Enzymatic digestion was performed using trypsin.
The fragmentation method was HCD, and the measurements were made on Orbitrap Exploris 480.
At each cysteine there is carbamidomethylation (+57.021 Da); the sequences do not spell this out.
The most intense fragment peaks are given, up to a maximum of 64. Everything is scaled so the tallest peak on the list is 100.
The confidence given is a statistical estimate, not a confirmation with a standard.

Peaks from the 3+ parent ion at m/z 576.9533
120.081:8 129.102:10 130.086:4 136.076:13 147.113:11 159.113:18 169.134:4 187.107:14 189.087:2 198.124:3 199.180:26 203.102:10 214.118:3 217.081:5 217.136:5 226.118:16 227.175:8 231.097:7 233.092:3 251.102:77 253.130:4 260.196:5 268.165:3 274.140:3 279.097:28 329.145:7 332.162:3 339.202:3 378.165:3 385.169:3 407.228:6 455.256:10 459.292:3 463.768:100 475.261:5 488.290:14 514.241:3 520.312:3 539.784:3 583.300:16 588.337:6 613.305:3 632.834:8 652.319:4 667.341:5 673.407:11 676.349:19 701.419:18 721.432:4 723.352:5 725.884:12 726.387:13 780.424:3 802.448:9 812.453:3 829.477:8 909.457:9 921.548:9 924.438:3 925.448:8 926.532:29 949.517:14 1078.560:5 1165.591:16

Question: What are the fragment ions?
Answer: 120.081 [imm(F)], 129.102 [y1-H2O+], 130.086 [y1-NH3+], 136.076 [imm(Y)], 147.113 [y1+], 159.113 [int(VS-CO)], 187.107 [int(VS)], 189.087 [int(SE-CO)], 217.081 [int(SE)], 251.102 [a2+], 260.196 [y2+], 274.140 [int(SVS)], 279.097 [b2+], 378.165 [b3+], 475.261 [y8++], 488.290 [y4+], 539.784 [y9++], 583.300 [y10++], 632.834 [y11++], 667.341 [y12-H2O++], 673.407 [y6+], 676.349 [y12++], 725.884 [y13++], 726.387 [y13++ 13C], 802.448 [y7+], 949.517 [y8+], 1078.560 [y9+], 1165.591 [y10+]

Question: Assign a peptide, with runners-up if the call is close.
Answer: DYVSVSEFEGKPMLK, probability 99%
Likely co-fragmented peptide: LLPQIEAQLK, charge 2, m/z 576.85; its peaks: 227.175 [b2+], 459.292 [y4+], 588.337 [y5+], 701.419 [y6+], 829.477 [y7+], 926.532 [y8+]